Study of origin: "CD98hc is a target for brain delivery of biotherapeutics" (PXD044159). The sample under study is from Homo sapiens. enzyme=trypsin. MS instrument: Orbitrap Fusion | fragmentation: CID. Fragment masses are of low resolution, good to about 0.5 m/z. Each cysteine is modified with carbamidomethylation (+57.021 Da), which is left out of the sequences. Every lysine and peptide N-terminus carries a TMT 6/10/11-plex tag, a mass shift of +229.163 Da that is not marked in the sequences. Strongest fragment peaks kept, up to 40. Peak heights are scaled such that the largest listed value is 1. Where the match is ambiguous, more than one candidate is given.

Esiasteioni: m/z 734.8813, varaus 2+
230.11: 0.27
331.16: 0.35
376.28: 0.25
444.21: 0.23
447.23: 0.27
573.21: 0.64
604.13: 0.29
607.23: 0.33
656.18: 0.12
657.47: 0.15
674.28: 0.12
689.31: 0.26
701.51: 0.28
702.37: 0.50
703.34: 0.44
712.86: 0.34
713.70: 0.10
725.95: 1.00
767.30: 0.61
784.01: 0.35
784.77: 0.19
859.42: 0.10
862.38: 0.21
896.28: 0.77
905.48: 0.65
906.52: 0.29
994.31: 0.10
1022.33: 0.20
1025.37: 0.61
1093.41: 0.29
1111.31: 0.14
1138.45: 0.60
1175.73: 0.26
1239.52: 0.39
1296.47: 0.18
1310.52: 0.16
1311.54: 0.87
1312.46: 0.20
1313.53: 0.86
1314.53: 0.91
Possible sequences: {"TLEECCAK": "99%"}
Chemical formula: C55[13C]8H107N13[15N]2O20S2
Calculated monoisotopic mass: 1467.7467 Da
Mass error: +0.9 ppm
Share of listed intensity explained: 47%
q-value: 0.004
From protein: Albumin (ALB, P02769)
Species: Bos taurus
Neutral mass: 1467.748 Da
Ion assignments: 331.16 = b1, 376.28 = y1, 444.21 = b2, 447.23 = y2, 573.21 = b3, 607.23 = y3, 674.28 = a4, 702.37 = b4, 725.95 = precursor-18(2+), 767.30 = y4, 862.38 = b5, 896.28 = y5, 1022.33 = b6, 1025.37 = y6, 1093.41 = b7, 1138.45 = y7